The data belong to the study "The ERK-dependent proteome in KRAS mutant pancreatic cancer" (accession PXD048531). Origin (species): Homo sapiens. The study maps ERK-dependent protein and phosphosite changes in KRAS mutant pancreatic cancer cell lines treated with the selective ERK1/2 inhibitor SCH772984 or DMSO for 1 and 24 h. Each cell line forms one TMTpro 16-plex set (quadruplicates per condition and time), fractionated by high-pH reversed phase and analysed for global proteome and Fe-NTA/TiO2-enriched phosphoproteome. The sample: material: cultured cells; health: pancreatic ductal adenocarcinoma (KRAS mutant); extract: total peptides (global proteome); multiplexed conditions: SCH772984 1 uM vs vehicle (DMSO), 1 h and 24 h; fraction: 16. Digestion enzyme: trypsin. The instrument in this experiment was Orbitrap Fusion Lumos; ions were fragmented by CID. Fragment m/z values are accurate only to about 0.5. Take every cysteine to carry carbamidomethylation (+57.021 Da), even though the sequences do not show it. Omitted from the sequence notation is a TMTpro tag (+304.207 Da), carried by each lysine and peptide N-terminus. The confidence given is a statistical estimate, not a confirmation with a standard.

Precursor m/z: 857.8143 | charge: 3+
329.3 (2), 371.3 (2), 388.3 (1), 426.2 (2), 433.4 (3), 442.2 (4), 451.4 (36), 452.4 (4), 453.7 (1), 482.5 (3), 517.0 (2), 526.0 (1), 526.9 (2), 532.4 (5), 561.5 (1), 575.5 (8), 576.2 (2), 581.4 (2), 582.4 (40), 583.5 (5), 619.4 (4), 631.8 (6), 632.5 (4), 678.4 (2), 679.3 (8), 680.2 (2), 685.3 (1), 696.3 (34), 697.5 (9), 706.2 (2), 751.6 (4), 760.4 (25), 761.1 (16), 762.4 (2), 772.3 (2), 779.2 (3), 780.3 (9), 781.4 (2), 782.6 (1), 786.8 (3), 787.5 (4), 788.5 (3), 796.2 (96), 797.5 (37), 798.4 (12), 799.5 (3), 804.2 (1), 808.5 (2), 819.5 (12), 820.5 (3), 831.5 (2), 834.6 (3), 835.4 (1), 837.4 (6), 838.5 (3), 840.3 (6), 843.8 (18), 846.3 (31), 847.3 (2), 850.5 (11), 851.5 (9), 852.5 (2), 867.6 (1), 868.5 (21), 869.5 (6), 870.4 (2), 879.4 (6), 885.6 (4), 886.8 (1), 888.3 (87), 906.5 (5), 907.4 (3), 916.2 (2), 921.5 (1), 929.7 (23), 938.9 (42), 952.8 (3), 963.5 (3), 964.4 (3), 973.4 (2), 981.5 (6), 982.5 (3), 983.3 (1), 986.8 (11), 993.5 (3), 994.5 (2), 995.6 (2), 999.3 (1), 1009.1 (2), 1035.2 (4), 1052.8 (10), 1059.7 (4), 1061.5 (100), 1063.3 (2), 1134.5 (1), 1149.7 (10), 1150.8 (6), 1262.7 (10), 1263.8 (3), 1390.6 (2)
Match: QVSSLSSGVIQEALATNMK - almost certain
Formula: C98[13C]14H193N25[15N]4O36S; Theoretical neutral mass: 2570.4235 Da; Precursor error: -0.9 ppm; Explained intensity: 75%; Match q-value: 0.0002; From protein: Microtubule-actin cross-linking factor 1, isoforms 1/2/3/4/5 (MACF1, Q9UPN3); Measured neutral mass: 2570.421 Da
Peaks accounted for: y1 (451.4) | y1 isotope (452.4) | b2 (532.4) | b9++ (575.5) | y2 (582.4) | y2 isotope (583.5) | b3 (619.4) | b10++ (631.8) | y3 (696.3) | y3 isotope (697.5) | b12++ (760.4) | y4-NH3 (780.3) | y4-NH3 isotope (781.4) | b13++ (796.2) | y4 (797.5) | y4 isotope (798.4) | b5 (819.5) | b5 isotope (820.5) | y5-H2O (850.5) | y5 (868.5) | y5 isotope (869.5) | b15++ (888.3) | b6 (906.5) | b6 isotope (907.4) | b16-H2O++ (929.7) | b16++ (938.9) | y6 (981.5) | y6 isotope (982.5) | b17-H2O++ (986.8) | b7 (993.5) | b7 isotope (994.5) | b18++ (1061.5) | b9 (1149.7) | b9 isotope (1150.8) | b10 (1262.7) | b10 isotope (1263.8)